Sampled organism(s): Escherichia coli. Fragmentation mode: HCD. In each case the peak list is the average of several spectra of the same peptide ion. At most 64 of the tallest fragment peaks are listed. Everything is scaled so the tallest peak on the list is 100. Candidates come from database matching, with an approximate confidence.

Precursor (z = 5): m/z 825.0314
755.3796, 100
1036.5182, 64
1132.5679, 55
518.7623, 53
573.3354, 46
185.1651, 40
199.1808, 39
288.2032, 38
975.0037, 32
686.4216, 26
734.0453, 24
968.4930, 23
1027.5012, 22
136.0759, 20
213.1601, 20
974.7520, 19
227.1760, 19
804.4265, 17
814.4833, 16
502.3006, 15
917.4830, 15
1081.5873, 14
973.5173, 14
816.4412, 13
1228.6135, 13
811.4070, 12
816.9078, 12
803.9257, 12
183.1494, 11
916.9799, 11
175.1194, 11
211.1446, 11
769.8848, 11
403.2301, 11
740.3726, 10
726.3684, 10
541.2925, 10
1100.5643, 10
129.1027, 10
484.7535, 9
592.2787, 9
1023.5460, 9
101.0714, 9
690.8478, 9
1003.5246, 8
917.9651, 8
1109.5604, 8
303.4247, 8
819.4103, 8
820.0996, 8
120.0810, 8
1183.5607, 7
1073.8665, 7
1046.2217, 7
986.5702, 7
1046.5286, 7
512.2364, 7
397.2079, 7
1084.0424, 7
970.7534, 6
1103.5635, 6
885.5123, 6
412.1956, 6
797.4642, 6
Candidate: LILDNC[+57.0215]QHIRPFVPELVDGKPWQSYETAQIAVDLR
Confidence: probable, 90%
PTMs: carbamidomethylation on C6
Matched intensity: 33%
Backbone bonds with an ion: 13 of 34
Organism: Escherichia coli
Stretches of unproven order: L3-V13, P14-E15, V17-E26
Marked peaks:
  101.0714 imm Q
  120.0810 imm F
  136.0759 imm Y
  175.1194 y1
  199.1808 a2
  227.1760 b2
  288.2032 y2
  403.2301 y3
  412.1956 int PWQ
  502.3006 y4
  573.3354 y5
  686.4216 y6
  797.4642 y7-NH3
  803.9257 b13^2
  804.4265 b13^2 iso1
  814.4833 y7
  885.5123 y8
  916.9799 b15^2
  917.4830 b15^2 iso1
  973.5173 b16^2
  986.5702 y9
  1100.5643 b19-NH3^2